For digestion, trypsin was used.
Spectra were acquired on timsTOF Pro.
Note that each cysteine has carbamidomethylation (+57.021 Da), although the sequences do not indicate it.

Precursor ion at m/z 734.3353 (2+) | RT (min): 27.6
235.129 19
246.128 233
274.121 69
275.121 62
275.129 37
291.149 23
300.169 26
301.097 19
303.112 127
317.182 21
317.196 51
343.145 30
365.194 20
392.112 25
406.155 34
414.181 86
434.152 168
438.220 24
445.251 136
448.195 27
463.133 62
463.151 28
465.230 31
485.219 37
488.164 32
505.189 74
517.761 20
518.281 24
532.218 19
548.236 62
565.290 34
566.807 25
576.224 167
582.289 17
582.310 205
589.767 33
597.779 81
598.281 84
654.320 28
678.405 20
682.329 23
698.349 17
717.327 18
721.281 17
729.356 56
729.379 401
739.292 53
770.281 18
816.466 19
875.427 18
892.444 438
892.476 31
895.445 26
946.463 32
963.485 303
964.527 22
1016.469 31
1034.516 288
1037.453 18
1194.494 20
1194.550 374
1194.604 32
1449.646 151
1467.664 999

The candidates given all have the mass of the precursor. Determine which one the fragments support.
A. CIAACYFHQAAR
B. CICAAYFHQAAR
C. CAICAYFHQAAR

Final answer: B, CICAAYFHQAAR.

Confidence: confident
Peak labels:
* 1467.664 = prec
* 892.444 = y7
* 729.379 = y6
* 1194.550 = y10
* 963.485 = y8
* 1034.516 = y9
* 246.128 = a2
* 582.310 = y5
* 434.152 = b3
* 576.224 = b5
* 445.251 = y4
* 303.112 = int CAA
* 598.281 = y10^2 13C
* 597.779 = y10^2
* 505.189 = b4
* 274.121 = b2
* 548.236 = a5
* 739.292 = b6
* 317.196 = y3
* 406.155 = a3
* 565.290 = y5-17
* 946.463 = y8-17
* 654.320 = y11^2
* 448.195 = int YFH
* 300.169 = y3-17
* 365.194 = y6^2
* 517.761 = y9^2
* 721.281 = b6-18